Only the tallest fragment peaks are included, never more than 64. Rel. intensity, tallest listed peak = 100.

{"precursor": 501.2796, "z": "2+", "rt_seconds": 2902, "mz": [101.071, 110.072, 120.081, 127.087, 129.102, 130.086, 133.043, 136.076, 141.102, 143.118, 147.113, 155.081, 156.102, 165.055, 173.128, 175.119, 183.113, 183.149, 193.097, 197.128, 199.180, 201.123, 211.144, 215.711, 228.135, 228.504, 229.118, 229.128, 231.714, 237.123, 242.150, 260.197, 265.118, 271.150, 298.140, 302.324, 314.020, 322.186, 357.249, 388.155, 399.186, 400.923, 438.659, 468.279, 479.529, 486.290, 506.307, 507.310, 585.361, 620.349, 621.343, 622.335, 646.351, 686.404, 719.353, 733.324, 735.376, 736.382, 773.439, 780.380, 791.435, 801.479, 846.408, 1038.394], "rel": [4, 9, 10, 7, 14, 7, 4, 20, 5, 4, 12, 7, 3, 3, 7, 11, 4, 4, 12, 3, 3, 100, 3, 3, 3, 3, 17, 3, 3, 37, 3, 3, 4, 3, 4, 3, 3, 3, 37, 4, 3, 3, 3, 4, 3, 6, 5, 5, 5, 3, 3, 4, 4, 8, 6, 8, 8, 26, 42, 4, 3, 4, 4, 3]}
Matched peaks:
| m/z | ion |
|---|---|
| 147.113 | y1 +K |
| 260.197 | y2 +L |
| 357.249 | y3 +P |
| 486.290 | y4 +E |
| 585.361 | y5 +V |
| 686.404 | y6 +T |
| 773.439 | y7 +S |
| 229.118 | b2 +DL |
| 129.102 | y1-18 |
| 130.086 | y1-17 |
| 468.279 | y4-18 |
| 298.140 | b3-18 |
| 399.186 | b4-18 |
| 201.123 | a2 |
| 183.149 | int. PL-28 |
| 211.144 | int. PL |
Candidate: DLSTVEPLK
Estimated confidence: 99%
Also possible: none
Molecular formula: C44H76N10O16
Mass error: +0.6 ppm
Explained intensity: 48%
Cleavages seen: 7 of 8
Measured neutral mass: 1000.545 Da
Stretches of unproven order: D1-L2

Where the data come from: The analysed material came from Sus scrofa domesticus. Native AMPA receptor complexes were purified from pig cerebellar synaptosomes with a GluA4-selective nanobody and analysed by label-free semi-quantitative proteomics to define core subunit and auxiliary subunit (TARP) composition. Triplicate purifications compared digitonin solubilisation, solubilisation with LMNG, and digitonin solubilisation after immunodepletion of GluA2. Synaptosomes were solubilised in digitonin or LMNG, with optional anti-GluA2 pre-depletion, then GluA4 complexes were purified by nanobody. Eluates were reduced, alkylated and trypsin-digested, then desalted on stage tips. Nano-LC C18 Q Exactive Plus DDA top15; MaxQuant LFQ/iBAQ. Proteolysis was carried out with trypsin. Fragmentation: HCD; instrument: Q Exactive Plus.